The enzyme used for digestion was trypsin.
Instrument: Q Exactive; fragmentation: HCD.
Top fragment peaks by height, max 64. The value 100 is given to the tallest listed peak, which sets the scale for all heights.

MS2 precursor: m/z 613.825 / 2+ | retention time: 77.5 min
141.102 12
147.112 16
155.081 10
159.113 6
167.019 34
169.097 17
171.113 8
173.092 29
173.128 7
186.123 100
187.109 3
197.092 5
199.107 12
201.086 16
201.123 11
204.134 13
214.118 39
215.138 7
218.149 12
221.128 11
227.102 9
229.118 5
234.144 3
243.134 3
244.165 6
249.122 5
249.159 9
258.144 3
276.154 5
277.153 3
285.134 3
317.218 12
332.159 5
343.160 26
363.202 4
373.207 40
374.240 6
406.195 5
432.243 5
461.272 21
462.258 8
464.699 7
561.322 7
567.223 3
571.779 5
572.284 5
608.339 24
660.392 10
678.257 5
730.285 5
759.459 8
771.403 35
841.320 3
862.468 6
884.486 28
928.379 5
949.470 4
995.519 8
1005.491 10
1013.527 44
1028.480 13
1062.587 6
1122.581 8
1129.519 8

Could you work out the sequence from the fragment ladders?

The 2+ precursor ion, m/z 613.825, has neutral mass 1225.635 Da.

y series, read from the C-terminus, starting from water plus a proton (19.018):
y1 147.112: +128.094 = K
y2 218.149: +71.037 = A
y3 317.218: +99.069 = V
y4 374.240: +57.022 = G
y5 461.272: +87.032 = S
y6 608.339: +147.067 = F
y7 771.403: +163.064 = Y
y8 884.486: +113.083 = L/I
y9 1013.527: +129.041 = E
Subtract the last y ion from the whole peptide (MH+): 213.12 = a gap (could be G + R, or N + V, in either order)

b series, N-terminal residue first, counted from a proton (1.007):
b2 214.118: +213.111 = a gap (could be G + R, or N + V, in either order)
b3 343.160: +129.042 = E

From these steps alone: [213.111]ELYFSGVAK. Leu and Ile weigh the same, so both are written L.

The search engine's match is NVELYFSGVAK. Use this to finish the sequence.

- NV: calculated 213.111, observed 213.111
Its calculated mass is 1225.634 Da, and the precursor gives 1225.635.

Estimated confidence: 0.99
Matched peaks: 186.123 a2, 1013.527 y9, 214.118 b2, 771.403 y7, 884.486 y8, 343.160 b3, 608.339 y6, 461.272 y5, 147.112 y1, 317.218 y3, 218.149 y2, 201.123 y2-NH3, 249.159 internal LY-CO, 171.113 internal VA, 995.519 y9-H2O, 215.138 internal EL-CO, 374.240 y4, 406.195 internal ELY, 197.092 b2-NH3, 229.118 internal VE, 277.153 internal LY, 243.134 internal EL